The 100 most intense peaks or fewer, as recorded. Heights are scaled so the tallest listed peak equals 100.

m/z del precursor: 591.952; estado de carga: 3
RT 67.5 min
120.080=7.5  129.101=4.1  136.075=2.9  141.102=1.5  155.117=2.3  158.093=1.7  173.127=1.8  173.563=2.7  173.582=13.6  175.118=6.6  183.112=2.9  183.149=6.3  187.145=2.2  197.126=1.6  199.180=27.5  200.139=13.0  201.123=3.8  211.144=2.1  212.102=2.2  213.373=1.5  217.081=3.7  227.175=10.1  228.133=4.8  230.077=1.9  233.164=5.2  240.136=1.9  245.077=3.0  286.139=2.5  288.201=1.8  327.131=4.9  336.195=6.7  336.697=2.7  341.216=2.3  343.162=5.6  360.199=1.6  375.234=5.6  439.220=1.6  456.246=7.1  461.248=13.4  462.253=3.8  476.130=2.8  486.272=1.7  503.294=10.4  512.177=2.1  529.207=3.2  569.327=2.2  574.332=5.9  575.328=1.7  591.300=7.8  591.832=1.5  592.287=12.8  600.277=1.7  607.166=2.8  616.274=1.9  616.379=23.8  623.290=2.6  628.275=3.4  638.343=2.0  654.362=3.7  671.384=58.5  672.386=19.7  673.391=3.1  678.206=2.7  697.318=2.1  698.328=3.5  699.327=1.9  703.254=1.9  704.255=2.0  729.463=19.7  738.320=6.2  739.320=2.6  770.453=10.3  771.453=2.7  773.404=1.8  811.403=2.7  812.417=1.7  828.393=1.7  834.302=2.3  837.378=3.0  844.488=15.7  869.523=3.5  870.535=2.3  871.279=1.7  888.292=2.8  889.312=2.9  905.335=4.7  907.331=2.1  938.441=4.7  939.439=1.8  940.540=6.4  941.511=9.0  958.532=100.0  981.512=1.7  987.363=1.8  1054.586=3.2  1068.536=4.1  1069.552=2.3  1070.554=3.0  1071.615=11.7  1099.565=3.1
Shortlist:
1) NIC(mmts)PNDMAVVPITANR - near certain, 99%
Modified residues: methylthio (MMTS) blocking on C3; Molecular formula: C73H124N22O23S3; Backbone bonds with an ion: 10 of 15; Species: Mus musculus; Observed mass: 1772.834 Da; Residues the ladder does not order: N1-I2, C3-D6, A14-N15
Peak annotations: 158.093: y1-NH3 | 175.118: y1 | 200.139: a2 | 228.133: b2 | 327.131: PND internal | 336.195: y6 2+ | 336.697: y6 2+ 13C | 360.199: y3 | 461.248: y4 | 462.253: y4 13C | 476.130: C(mmts)PND internal | 529.207: PNDMA internal | 574.332: y5 | 628.275: PNDMAV internal | 654.362: y6-NH3 | 671.384: y6 | 672.386: y6 13C | 673.391: y6 13C2 | 703.254: b6 | 770.453: y7 | 771.453: y7 13C | 834.302: b7 | 869.523: y8 | 905.335: b8 | 987.363: b9-NH3 | 1054.586: y10-NH3 | 1071.615: y10
Likely interfering peptide: IINDLLQSLR [z=2] - 227.175: b2 | 288.201: y2 | 341.216: b3 | 375.234: y3 | 456.246: b4 | 503.294: y4 | 569.327: b5 | 616.379: y5 | 729.463: y6 | 844.488: y7 | 958.532: y8

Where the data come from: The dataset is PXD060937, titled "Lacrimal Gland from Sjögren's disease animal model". Organism of origin: Mus musculus. Lacrimal glands lysed in 8 M urea buffer, sonicated; 200 µg protein digested with trypsin/Lys-C on S-Trap; nanoLC (C18, 120 min gradient) on Orbitrap Fusion, DDA top-20 HCD, label-free quantitation. Sample details: material: lacrimal gland; strain: NOR/LtJ (NOD-derived); health: Sjögren's disease model (dry eye); time: 38 weeks of age; extract: urea lysate, S-Trap tryptic digest. The digesting enzyme was trypsin. MS/MS on Orbitrap Fusion ETD, fragmentation by HCD.